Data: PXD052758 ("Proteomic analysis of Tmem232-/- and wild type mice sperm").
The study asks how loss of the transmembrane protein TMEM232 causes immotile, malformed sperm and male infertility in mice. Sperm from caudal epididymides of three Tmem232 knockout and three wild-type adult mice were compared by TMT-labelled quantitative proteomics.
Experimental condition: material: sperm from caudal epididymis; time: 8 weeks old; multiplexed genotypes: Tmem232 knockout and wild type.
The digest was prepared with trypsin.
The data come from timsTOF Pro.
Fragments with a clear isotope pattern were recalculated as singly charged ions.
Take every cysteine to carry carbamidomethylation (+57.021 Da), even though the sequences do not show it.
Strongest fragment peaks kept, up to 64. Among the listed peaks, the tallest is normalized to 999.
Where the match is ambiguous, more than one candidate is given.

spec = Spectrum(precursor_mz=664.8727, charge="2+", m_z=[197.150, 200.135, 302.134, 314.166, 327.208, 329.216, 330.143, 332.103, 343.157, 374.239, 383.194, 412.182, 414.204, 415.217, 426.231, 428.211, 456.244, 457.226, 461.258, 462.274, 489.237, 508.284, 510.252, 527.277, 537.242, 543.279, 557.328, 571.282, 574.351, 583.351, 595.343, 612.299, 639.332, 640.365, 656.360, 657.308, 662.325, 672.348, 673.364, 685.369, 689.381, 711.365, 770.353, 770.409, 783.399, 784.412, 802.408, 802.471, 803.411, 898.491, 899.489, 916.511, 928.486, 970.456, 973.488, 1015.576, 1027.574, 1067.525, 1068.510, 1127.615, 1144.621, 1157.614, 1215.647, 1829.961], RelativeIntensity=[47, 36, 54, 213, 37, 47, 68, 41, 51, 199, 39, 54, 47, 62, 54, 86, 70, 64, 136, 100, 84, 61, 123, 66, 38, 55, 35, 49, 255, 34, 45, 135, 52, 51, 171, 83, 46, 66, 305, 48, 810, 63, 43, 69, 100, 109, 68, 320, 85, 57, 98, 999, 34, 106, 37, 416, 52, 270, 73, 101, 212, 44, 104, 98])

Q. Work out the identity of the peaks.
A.
314.166,b3
374.239,y3
456.244,int. EVNI
508.284,y9 2+
510.252,b5-NH3
527.277,b5
557.328,y5-NH3
574.351,y5
640.365,b6
656.360,prec-NH3 2+
672.348,y6-NH3
689.381,y6
802.471,y7
898.491,y8-H2O
899.489,y8-NH3
916.511,y8
1015.576,y9
1127.615,y10-NH3
1144.621,y10
1215.647,y11

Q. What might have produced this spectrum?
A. LAEVNIDISNIK
Chance of being right: 0.99

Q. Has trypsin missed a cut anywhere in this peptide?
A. No missed cleavages.

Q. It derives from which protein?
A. Glycerol kinase 2 (Gk2, Q9WU65), residues 75 to 86.

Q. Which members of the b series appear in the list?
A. b3, b5 and b6.